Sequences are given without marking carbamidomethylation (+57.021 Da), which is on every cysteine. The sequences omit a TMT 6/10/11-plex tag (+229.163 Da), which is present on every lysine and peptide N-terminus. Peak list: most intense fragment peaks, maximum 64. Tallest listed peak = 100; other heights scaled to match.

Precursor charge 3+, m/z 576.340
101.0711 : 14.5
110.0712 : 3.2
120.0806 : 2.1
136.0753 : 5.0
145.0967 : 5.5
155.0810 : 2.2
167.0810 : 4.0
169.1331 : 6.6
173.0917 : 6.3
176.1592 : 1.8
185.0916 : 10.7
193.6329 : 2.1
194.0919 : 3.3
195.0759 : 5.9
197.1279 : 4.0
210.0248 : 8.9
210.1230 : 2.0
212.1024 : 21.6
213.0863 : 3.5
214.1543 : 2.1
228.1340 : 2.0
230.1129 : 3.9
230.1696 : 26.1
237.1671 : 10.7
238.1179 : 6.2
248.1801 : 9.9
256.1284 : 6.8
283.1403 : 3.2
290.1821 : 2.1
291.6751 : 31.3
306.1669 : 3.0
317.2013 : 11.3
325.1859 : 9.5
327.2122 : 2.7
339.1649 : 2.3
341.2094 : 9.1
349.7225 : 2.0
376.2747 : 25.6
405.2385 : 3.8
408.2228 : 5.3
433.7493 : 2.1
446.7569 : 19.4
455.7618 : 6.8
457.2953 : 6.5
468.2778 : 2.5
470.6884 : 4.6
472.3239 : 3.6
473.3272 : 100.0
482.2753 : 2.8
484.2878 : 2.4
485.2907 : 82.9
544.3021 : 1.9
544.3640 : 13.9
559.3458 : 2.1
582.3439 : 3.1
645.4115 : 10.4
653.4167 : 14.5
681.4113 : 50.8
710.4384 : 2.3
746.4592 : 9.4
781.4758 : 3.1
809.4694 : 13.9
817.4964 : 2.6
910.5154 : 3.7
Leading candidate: SPAPVQTATTAPK
Chance of being right: 0.99
Lower-ranked matches: none in contention
Elemental formula: C71[13C]8H133N17[15N]2O23
Monoisotopic mass: 1726.0031 Da
Intensity explained: 71%
Bonds covered: 11 of 12
Protein: Eukaryotic translation initiation factor 4 gamma 3 (Eif4g3, Q80XI3)
Residues: 490-502
Neutral mass: 1725.998 Da
Order taken from the database: P2-A3
Matched peaks:
imm. Q: 101.0711
internal-TA-CO: 145.0967
internal-TA-H2O: 155.0810
internal-PV-CO: 169.1331
internal-TA: 173.0917
internal-PV: 197.1279
internal-QT-H2O: 212.1024
internal-VQ: 228.1340
internal-QT: 230.1129
whole tag: 230.1696
y2^2: 237.1671
b1: 317.2013
internal-PVQ: 325.1859
y1: 376.2747
a3: 457.2953
y2: 473.3272
b3: 485.2907
y3: 544.3640
b4: 582.3439
y4: 645.4115
a5: 653.4167
b5: 681.4113
y5: 746.4592
a6: 781.4758
b6: 809.4694
y6: 817.4964
b7: 910.5154

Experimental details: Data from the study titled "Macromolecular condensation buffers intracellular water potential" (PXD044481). This sample is of Mus musculus origin. Conditions of this sample: material: primary lung fibroblasts; tmt channels: control, hypoosmotic, hyperosmotic, low temperature, high temperature (duplicates) mixed in one run. Proteins were proteolysed with trypsin. Fragmentation: HCD; instrument: Q Exactive.